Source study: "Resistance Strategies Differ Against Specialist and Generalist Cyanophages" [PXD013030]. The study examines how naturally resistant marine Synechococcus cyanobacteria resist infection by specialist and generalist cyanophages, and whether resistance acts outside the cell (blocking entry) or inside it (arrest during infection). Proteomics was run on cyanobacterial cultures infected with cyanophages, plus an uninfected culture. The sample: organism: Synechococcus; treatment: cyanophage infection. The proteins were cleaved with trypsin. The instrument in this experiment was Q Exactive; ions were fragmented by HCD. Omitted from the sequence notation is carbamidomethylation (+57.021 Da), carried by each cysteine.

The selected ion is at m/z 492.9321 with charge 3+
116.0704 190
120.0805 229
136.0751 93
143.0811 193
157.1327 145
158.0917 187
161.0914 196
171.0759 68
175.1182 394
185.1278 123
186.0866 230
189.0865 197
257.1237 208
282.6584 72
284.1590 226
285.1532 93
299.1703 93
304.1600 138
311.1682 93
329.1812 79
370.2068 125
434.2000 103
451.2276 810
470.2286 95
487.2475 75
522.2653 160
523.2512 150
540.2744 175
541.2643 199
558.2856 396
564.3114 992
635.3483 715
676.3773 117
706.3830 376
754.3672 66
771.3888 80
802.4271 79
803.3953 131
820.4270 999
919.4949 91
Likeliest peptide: STLANAVNAALFQ(deam)R (prob. 99%)
Chemical formula: C64H105N19O21; Explained intensity: 88%; Bond coverage: 10 of 13; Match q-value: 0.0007; Order taken from the database: S1-T2, L3-N5
Ions assigned:
120.0805 immonium F
143.0811 internal AA
157.1327 internal LA-CO
158.0917 y1-NH3
161.0914 a2
171.0759 b2-H2O
175.1182 y1
185.1278 internal LA
186.0866 internal AN
189.0865 b2
257.1237 internal ANA
282.6584 y4²⁺
284.1590 b3-H2O
285.1532 internal NAV
299.1703 internal LAN
304.1600 y2
370.2068 internal LANA
434.2000 y3-NH3
451.2276 y3
487.2475 b5
540.2744 b6-H2O
541.2643 b6-NH3
558.2856 b6
564.3114 y4
635.3483 y5
706.3830 y6
754.3672 b8-NH3
771.3888 b8
803.3953 y7-NH3
820.4270 y7
919.4949 y8